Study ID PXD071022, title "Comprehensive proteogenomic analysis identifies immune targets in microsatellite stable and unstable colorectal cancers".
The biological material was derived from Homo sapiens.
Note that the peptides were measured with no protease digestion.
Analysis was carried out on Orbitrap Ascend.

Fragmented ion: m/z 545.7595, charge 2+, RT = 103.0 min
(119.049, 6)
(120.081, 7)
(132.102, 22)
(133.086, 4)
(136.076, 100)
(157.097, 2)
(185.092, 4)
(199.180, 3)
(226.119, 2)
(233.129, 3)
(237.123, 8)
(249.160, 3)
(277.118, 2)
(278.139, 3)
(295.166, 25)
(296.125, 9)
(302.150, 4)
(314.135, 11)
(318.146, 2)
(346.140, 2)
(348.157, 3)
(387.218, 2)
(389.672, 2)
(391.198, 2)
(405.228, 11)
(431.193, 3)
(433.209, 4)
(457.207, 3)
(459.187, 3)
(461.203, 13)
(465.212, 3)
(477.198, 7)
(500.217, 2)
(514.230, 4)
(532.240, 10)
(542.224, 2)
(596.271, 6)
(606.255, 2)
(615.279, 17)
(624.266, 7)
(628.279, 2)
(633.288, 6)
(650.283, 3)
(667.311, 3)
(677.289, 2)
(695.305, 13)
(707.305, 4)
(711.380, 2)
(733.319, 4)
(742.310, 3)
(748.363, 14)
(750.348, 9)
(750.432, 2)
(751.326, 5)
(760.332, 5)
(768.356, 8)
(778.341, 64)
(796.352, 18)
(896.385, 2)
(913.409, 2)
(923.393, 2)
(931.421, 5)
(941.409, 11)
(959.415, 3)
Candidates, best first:
1) YPSEFATYL [98%]
Mods: none
Calculated mass: 1089.5019 Da
Mass error: +2.4 ppm
Cleavages seen: 6 of 8
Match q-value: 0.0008
Protein's organism: Homo sapiens
Precursor neutral mass: 1089.504 Da
Residues the ladder does not order: Y1-S3
Fragment ions:
* 120.08 = immonium F
* 132.10 = y1
* 136.08 = immonium Y
* 157.10 = int PS-CO
* 185.09 = int PS
* 233.13 = a2
* 277.12 = int EF
* 295.17 = y2
* 296.13 = int PSE-H2O
* 314.14 = int PSE
* 348.16 = b3
* 459.19 = b4-H2O
* 461.20 = int PSEF
* 477.20 = b4
* 532.24 = int PSEFA
* 596.27 = a5
* 606.26 = b5-H2O
* 624.27 = b5
* 633.29 = int PSEFAT
* 667.31 = a6
* 677.29 = b6-H2O
* 695.31 = b6
* 768.36 = a7
* 778.34 = b7-H2O
* 796.35 = b7
* 931.42 = a8
* 941.41 = b8-H2O
* 959.42 = b8